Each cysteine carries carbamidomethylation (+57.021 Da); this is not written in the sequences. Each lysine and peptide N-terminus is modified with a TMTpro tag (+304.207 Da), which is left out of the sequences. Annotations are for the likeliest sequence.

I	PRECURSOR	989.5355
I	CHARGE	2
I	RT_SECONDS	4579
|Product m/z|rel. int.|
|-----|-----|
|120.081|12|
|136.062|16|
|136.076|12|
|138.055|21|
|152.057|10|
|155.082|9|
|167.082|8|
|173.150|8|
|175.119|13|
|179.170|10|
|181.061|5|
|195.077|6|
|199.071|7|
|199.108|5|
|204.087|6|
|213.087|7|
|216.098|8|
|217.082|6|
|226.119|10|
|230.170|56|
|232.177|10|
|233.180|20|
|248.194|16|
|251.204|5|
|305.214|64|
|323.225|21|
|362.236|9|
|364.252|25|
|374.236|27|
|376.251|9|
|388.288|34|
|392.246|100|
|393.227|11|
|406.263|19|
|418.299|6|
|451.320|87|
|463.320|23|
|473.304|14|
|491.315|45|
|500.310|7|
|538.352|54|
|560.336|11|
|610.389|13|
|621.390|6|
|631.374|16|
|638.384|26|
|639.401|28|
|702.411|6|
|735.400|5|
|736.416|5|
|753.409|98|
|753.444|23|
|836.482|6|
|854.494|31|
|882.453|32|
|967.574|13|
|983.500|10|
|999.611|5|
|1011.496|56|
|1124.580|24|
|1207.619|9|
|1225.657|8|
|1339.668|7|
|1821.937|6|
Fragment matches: 120.081 (imm(F)); 216.098 (int(TN)); 305.214 (whole tag); 364.252 (a1); 392.246 (b1); 451.320 (y1); 463.320 (a2); 473.304 (b2-H2O); 491.315 (b2); 538.352 (y2); 610.389 (a3); 621.390 (y3-H2O); 638.384 (b3); 639.401 (y3); 735.400 (b4-H2O); 736.416 (y4-NH3); 753.409 (b4); 753.444 (y4); 836.482 (y5-H2O); 854.494 (y5); 882.453 (b5); 967.574 (y6); 983.500 (a6); 1011.496 (b6); 1124.580 (b7); 1207.619 (b8-H2O); 1225.657 (y8); 1339.668 (b9)
Candidate: SVFDEELTNTSK
ID confidence: 0.99
Modified residues: only the fixed ones | Elemental formula: C74[13C]14H142N16[15N]4O30 | Matched intensity: 65% | Cleavages seen: 11 of 11 | Species: Mus musculus | Residues whose order the peaks leave open: none

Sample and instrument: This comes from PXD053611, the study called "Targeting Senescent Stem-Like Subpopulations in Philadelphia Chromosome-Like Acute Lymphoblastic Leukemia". The material is from Mus musculus. Conditions of this sample: run type: fraction series; material: leukemia cells from xenograft; health: CRLF2-rearranged Ph-like B-cell acute lymphoblastic leukemia; treatment: ruxolitinib in vivo; extract: TiO2 phosphopeptide enrichment; mixed channels: ruxolitinib 0, 3, 7, 28, 56 days in two xenograft models; fraction: 15. The protein sample was treated with trypsin for digestion. Acquired on Q Exactive HF with HCD.